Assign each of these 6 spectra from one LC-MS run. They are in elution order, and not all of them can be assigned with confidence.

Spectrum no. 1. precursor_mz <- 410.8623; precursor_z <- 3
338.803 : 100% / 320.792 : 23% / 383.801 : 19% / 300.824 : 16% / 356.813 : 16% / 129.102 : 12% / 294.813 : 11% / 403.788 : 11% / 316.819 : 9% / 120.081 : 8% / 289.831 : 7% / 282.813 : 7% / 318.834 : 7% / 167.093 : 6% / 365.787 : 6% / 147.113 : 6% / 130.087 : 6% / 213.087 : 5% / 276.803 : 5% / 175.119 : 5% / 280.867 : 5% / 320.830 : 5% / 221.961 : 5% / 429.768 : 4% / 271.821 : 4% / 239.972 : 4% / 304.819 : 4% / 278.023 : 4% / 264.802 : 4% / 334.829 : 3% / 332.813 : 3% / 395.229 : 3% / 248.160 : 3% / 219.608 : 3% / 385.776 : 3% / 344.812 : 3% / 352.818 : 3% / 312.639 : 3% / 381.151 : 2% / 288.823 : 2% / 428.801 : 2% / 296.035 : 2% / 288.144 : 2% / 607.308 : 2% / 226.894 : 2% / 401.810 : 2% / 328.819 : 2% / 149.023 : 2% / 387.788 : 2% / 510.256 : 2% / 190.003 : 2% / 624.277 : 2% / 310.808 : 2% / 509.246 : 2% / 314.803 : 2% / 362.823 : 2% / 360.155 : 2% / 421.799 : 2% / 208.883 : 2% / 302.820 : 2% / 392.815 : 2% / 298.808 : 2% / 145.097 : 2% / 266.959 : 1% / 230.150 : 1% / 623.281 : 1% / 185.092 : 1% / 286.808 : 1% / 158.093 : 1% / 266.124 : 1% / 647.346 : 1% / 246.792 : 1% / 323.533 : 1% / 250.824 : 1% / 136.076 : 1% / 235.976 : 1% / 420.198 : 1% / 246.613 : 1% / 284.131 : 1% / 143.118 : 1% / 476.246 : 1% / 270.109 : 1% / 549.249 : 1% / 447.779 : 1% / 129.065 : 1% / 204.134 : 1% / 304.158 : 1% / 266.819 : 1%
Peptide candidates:
  DKH(+57.02)ADPDFTK 20%
  D(+57.02)KHADPDFTK 10%
Peaks accounted for (best match): {"Imm-F": 120.08, "y1-18": 129.10, "y1-17": 130.09, "y1": 147.11, "b3(2+)": 219.61, "y2-18": 230.15, "b4-17(2+)": 246.61, "y2": 248.16, "y5(2+)": 304.16, "b5(2+)": 312.64, "y3": 395.23, "b3-18": 420.20, "b4": 509.25, "y4": 510.26, "y5": 607.31, "b5": 624.28}

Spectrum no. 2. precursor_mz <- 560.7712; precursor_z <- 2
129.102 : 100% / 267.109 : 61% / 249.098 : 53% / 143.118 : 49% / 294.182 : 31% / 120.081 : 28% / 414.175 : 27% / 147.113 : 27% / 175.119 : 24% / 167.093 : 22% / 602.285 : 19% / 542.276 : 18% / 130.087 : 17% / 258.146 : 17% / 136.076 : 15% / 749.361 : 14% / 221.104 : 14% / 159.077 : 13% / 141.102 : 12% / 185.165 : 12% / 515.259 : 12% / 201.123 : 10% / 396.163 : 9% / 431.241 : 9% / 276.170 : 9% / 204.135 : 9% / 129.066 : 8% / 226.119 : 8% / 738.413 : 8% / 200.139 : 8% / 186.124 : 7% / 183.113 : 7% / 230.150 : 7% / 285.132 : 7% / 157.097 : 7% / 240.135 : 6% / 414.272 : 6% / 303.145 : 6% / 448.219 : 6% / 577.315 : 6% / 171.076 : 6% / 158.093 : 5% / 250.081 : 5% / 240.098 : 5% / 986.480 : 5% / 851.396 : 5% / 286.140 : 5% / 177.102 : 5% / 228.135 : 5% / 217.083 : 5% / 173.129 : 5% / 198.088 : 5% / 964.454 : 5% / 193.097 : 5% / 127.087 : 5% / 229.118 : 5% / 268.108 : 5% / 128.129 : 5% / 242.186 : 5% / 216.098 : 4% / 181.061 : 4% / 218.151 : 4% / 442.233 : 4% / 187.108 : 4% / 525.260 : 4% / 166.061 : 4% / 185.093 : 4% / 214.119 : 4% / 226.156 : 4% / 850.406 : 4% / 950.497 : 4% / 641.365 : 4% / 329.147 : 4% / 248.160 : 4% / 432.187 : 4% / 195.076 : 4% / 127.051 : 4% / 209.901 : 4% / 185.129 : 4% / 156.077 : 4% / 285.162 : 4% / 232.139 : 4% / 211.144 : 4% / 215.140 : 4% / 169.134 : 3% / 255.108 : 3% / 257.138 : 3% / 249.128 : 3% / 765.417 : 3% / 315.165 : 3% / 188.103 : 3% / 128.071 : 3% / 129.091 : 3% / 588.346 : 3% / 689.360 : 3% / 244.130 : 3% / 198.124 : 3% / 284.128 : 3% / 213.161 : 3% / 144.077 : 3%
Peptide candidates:
  GVNTFSPE(+57.02)GR 75%
Peaks accounted for: {"Imm-F": 120.08, "a2": 129.10, "b2": 157.10, "y1-17": 158.09, "y1": 175.12, "y2": 232.14, "int VNT": 315.17, "y4": 515.26, "y5": 602.29, "y6": 749.36, "y7": 850.41, "y8": 964.45}

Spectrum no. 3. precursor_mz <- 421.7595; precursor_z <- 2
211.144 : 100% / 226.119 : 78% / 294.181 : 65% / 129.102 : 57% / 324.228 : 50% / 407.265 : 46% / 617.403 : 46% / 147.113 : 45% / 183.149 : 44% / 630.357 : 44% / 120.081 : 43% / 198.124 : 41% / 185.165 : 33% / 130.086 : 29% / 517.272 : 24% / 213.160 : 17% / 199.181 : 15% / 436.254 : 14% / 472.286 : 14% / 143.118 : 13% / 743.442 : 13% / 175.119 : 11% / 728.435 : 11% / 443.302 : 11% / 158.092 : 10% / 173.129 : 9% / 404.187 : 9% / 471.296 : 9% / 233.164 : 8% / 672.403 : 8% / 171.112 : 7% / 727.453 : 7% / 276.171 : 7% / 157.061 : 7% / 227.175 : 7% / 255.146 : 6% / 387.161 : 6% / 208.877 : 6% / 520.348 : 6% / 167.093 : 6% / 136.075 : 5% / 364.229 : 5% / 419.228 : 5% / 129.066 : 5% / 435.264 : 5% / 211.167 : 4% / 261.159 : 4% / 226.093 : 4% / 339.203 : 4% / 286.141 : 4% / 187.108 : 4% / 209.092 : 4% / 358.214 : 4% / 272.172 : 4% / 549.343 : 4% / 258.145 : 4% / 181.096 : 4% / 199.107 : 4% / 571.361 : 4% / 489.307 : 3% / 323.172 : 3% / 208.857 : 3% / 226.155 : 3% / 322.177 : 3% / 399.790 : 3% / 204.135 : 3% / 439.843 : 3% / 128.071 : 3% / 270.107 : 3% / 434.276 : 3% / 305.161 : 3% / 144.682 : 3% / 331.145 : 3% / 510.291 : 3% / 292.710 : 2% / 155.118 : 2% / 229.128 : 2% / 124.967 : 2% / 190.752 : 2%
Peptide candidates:
  VATVSLPR 80%
Peaks accounted for: {"a2": 143.12, "y1-17": 158.09, "b2": 171.11, "y1": 175.12, "y2-17": 255.15, "y2": 272.17, "y4": 472.29, "y5": 571.36, "y6": 672.40, "y7": 743.44}

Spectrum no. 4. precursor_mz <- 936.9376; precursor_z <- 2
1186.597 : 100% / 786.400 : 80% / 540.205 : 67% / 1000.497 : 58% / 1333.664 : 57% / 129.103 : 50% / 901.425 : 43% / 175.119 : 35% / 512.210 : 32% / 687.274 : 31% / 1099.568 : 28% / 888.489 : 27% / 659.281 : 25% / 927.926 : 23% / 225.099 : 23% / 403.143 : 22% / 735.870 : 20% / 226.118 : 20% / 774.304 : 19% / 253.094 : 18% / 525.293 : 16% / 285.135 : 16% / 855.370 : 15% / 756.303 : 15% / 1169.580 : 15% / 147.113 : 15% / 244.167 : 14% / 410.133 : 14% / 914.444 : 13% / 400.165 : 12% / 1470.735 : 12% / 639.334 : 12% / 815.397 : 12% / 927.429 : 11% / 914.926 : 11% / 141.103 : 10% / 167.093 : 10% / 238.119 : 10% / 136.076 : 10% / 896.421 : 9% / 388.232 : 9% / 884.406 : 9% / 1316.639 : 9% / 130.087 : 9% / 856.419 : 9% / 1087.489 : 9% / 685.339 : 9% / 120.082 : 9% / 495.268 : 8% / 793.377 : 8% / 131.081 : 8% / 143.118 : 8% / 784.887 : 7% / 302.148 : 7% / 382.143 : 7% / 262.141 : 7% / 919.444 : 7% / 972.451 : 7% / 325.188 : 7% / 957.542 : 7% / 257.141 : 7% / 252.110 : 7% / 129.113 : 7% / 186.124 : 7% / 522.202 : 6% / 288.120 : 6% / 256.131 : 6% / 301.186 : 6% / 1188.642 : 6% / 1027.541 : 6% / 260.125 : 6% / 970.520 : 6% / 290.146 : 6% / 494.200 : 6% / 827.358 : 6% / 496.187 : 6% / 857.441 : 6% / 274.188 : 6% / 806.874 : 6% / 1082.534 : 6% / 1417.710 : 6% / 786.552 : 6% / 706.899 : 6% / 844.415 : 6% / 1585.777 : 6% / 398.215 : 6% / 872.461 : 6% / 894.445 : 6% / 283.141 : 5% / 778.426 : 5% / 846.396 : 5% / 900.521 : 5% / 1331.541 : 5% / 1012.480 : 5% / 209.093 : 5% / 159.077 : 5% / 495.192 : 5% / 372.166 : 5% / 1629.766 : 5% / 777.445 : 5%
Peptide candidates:
  (+57.02)-TEDHFSVVDFNHNVR 85%
  TE(+57.02)DHFSVVDFNHNVR 5%
Modifications: carbamidomethylation on the N-terminus; Mass error: +3.0 ppm; Cleavages seen: 14 of 14
Peaks accounted for (best match): {"Imm-F": 120.08, "Imm-R": 129.11, "a1": 131.08, "b1": 159.08, "y1": 175.12, "int DH-28": 225.10, "int NH": 252.11, "int DH": 253.09, "int HF-28": 257.14, "a2": 260.13, "y2": 274.19, "int HF": 285.14, "b2": 288.12, "int HFS": 372.17, "y3": 388.23, "int DHF": 400.17, "b3": 403.14, "a4": 512.21, "b4-18": 522.20, "y4": 525.29, "b4": 540.21, "y5": 639.33, "a5": 659.28, "b5": 687.27, "y12(2+)": 735.87, "b6-18": 756.30, "b6": 774.30, "y6": 786.40, "y13(2+)": 793.38, "b7-18": 855.37, "y7-17": 884.41, "y7": 901.43, "prec-18(2+)": 927.93, "b8": 972.45, "y8": 1000.50, "y9-17": 1082.53, "y9": 1099.57, "y10-17": 1169.58, "y10": 1186.60, "y11-17": 1316.64, "b11-17": 1331.54, "y11": 1333.66, "y12": 1470.74}

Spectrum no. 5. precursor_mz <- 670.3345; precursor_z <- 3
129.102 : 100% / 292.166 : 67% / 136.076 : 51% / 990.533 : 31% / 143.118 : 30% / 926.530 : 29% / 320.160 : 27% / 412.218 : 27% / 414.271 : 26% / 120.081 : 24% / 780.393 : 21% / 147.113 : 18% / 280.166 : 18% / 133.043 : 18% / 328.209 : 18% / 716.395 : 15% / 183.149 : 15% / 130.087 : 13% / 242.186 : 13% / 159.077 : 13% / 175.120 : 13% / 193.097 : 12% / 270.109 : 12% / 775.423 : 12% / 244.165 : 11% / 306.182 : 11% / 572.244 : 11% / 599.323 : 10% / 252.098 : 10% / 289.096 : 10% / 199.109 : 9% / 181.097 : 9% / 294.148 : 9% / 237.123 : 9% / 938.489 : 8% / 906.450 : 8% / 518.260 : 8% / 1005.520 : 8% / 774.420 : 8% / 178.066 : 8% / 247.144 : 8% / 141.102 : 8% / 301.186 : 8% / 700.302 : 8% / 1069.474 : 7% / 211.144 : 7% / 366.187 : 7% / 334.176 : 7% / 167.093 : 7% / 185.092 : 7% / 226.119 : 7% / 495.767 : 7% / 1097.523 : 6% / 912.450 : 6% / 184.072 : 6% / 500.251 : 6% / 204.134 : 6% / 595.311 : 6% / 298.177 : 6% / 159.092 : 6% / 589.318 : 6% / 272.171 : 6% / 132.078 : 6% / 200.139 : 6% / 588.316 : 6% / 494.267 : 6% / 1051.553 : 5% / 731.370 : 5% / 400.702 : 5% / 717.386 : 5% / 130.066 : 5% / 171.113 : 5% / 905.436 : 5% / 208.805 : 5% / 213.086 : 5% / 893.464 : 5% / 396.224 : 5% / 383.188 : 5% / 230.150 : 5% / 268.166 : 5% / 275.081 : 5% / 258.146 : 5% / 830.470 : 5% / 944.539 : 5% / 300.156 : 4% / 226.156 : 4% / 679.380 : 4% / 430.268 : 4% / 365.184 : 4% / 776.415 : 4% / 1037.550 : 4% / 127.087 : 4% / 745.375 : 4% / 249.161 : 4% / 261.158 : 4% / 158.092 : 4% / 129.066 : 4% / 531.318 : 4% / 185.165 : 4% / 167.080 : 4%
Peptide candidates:
  (+57.02)-VYPTVNC(+57.02)QPLGQTSLM(+15.99)K 70%
Peaks accounted for: {"a1": 129.10, "y1-17": 130.09, "Imm-C(cam)": 133.04, "Imm-Y": 136.08, "y1": 147.11, "y2-64": 230.15, "int PLG": 268.17, "int PTV-18": 280.17, "a2": 292.17, "y2": 294.15, "int PTV": 298.18, "b2": 320.16, "int QPLG": 396.22, "int PTVN": 412.22, "y4-64": 430.27, "y4": 494.27, "y9(2+)": 495.77, "b4-18": 500.25, "b4": 518.26, "y5": 595.31, "b5-18": 599.32, "y7-64": 716.40, "b6": 731.37, "y7": 780.39, "y9-64": 926.53, "y9": 990.53}

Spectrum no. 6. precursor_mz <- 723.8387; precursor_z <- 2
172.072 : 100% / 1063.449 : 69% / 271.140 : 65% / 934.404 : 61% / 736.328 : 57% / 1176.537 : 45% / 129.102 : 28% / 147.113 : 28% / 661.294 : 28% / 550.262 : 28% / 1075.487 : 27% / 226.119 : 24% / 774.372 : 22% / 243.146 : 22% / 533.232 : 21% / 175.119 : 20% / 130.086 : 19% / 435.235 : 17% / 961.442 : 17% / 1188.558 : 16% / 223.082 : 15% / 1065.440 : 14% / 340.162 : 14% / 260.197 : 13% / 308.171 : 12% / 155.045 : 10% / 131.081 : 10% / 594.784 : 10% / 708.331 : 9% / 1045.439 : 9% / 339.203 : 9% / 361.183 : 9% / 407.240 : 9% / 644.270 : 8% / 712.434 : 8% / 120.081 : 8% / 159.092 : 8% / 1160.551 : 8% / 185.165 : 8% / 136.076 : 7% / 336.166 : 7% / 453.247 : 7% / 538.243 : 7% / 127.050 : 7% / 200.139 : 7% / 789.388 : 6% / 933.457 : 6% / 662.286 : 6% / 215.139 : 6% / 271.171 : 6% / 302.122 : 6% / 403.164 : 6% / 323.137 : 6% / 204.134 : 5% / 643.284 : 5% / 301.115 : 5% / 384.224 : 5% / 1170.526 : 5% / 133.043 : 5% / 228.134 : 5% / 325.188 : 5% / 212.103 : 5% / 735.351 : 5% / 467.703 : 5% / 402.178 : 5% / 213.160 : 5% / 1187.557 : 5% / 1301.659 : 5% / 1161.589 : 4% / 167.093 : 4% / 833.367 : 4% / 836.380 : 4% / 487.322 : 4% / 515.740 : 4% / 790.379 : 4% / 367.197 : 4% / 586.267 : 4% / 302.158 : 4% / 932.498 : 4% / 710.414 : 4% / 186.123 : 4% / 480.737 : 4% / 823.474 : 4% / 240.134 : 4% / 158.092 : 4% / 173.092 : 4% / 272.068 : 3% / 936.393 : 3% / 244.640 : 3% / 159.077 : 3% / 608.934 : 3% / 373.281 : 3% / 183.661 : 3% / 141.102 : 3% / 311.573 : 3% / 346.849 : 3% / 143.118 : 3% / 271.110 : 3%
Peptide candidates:
  GNVLEC(+57.02)LQD(+57.02)GER 60%
  GNVLEC(+57.02)LQDGE(+57.02)R 10%
Peaks accounted for (best match): {"Imm-C(cam)": 133.04, "b2-17": 155.05, "y1-17": 158.09, "b2": 172.07, "y1": 175.12, "int VL-28": 185.17, "int VL": 213.16, "a3": 243.15, "b3": 271.14, "int QD(+57.02)": 301.12, "y3": 361.18, "b4-17": 367.20, "b4": 384.22, "int C(+57.02)LQ": 402.18, "int LEC(+57.02)": 403.16, "y7(2+)": 467.70, "y4": 533.23, "y5-18": 643.28, "y5-17": 644.27, "y5": 661.29, "y6": 774.37, "y7": 934.40, "y8-18": 1045.44, "y8": 1063.45, "y9": 1176.54}

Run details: Peptides were produced with trypsin as the protease. Recorded with HCD fragmentation (instrument: Q Exactive HF).